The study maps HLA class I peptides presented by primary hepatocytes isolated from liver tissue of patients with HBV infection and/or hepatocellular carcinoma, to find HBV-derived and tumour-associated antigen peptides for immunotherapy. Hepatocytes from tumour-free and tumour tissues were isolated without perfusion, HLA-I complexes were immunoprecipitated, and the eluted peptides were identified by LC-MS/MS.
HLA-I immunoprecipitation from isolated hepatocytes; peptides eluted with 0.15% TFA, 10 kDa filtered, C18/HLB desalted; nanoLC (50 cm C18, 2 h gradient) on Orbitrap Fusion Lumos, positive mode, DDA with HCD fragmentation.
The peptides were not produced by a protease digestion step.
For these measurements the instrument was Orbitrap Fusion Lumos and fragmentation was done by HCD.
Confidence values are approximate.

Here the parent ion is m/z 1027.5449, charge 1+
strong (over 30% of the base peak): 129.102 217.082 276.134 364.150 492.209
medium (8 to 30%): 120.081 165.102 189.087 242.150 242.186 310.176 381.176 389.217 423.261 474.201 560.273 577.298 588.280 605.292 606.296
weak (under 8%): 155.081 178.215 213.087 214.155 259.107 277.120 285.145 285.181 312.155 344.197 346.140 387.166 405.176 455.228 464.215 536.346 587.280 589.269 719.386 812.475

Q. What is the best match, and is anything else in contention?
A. SEFQILKY, probability 99%

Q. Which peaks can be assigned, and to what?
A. imm(F) = 120.08, a2 = 189.09, b2 = 217.08, y2 = 310.18, b3 = 364.15, internal-EFQ-H2O = 387.17, internal-FQI = 389.22, internal-EFQ = 405.18, y3 = 423.26, a4 = 464.22, b4-H2O = 474.20, b4 = 492.21, y4 = 536.35, a5 = 577.30, b5-H2O = 587.28, b5 = 605.29

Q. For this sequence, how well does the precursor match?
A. m/z calculated: 1027.5459. Resulting error: -0.9 ppm.

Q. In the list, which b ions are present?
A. b2, b3, b4 and b5.

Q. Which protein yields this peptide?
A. Melanoma inhibitory activity protein 2 (MIA2, Q96PC5), residues 599 to 606.